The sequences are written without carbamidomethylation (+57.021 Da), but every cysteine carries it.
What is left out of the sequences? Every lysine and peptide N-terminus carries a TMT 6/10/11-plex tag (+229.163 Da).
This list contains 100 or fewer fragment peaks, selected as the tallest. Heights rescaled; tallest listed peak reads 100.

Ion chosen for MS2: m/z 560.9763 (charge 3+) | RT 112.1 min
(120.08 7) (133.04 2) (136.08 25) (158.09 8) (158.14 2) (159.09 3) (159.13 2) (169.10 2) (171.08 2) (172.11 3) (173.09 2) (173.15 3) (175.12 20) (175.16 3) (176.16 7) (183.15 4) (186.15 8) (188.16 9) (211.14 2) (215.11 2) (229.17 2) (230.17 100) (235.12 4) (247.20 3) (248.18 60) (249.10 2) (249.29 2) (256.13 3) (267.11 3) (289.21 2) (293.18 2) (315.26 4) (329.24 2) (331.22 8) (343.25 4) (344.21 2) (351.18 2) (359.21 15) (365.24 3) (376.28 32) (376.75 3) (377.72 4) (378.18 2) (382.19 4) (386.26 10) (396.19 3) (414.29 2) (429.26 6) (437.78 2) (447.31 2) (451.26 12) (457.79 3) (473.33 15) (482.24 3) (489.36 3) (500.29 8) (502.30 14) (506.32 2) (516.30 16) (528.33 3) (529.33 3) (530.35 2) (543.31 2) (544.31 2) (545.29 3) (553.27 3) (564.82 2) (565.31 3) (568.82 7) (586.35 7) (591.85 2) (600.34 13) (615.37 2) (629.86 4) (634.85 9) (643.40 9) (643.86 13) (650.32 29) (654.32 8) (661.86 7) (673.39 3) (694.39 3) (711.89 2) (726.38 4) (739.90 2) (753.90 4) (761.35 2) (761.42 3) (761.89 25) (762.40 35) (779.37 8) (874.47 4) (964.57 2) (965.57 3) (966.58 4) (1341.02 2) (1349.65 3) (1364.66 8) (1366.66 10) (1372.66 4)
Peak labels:
y1 +R	175.12
y4 +SYG	482.24
y5 +A	553.27
y6 +P	650.32
y7 +E	779.37
y8^2+ +K	568.82
y9^2+ +W	661.86
b1 +E	359.21
b2 +W	545.29
b4^2+ +KE	516.30
b6^2+ +PA	600.34
b7^2+ +S	643.86
b9^2+ +YG	753.90
y1-NH3	158.09
y2-NH3	215.11
y3-NH3	378.18
y7-H2O	761.35
b7-H2O^2+	634.85
a1	331.22
internal PAS	256.13
internal WKE	673.39
immonium Y	136.08
immonium W	159.09
tag ion	230.17
Proposed peptide: EWKEPASYGR, probability 0.99
PTMs: only the fixed ones
Calculated mass: 1679.9037 Da
Mass error: +2.0 ppm
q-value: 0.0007
Protein's organism: Homo sapiens
Order taken from the database: Y8-G9

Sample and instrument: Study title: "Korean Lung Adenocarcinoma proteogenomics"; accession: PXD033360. Sampled organism(s): Homo sapiens. Sample conditions: material: lung tissue; clinical group: never-smoker lung adenocarcinoma without EGFR or ALK alteration; extract: tryptic peptides, high-pH reversed-phase fraction, global proteome; fraction: 22. The protease here was trypsin. The instrument was Q Exactive, and the fragmentation method was HCD.